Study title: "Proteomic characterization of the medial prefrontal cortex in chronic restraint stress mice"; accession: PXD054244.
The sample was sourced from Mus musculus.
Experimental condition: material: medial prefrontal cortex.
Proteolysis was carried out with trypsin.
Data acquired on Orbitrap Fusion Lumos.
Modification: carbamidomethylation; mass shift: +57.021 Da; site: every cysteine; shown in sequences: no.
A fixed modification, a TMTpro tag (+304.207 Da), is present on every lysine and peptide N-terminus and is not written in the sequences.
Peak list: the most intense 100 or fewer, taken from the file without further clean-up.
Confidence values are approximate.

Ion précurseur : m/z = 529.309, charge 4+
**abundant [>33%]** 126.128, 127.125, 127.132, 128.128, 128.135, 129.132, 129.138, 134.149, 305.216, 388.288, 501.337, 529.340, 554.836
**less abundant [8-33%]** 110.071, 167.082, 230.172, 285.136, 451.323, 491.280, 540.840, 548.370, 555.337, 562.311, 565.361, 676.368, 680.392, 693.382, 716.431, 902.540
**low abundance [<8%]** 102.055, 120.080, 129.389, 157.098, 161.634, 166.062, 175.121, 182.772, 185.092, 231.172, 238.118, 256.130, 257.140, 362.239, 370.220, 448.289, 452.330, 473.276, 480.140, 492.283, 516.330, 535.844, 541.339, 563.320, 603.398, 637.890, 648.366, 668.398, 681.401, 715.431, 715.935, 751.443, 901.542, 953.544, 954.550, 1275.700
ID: GEANKPSAADNK (almost certain)
PTMs: only the fixed ones
Formula: C72[13C]21H155N19[15N]6O29
Monoisotopic mass: 2113.1949 Da
Matched intensity: 72%
Backbone bonds with an ion: 9 of 11
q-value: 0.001
Source protein: Microtubule-associated protein 6 (Map6, Q7TSJ2)
Residues: 471-482
Protein's organism: Mus musculus
Neutral mass: 2113.207 Da
Residues the ladder does not order: P6-A8
Peak identities:
- immonium E, 102.055
- tag reporter, 126.128
- tag reporter, 127.125
- tag reporter, 127.132
- tag reporter, 128.128
- tag reporter, 128.135
- tag reporter, 129.132
- tag reporter, 129.138
- tag reporter, 134.149
- int. PSA-H2O, 238.118
- int. PSA, 256.130
- intact tag, 305.216
- b1, 362.239
- y1, 451.323
- y1 iso1, 452.330
- b2-H2O, 473.276
- b2, 491.280
- b2 iso1, 492.283
- b5(2+), 554.836
- b5(2+) iso1, 555.337
- b3, 562.311
- b3 iso1, 563.320
- y2, 565.361
- a4, 648.366
- b4, 676.368
- y3, 680.392
- y3 iso1, 681.401
- y4, 751.443
- b7-NH3, 1275.700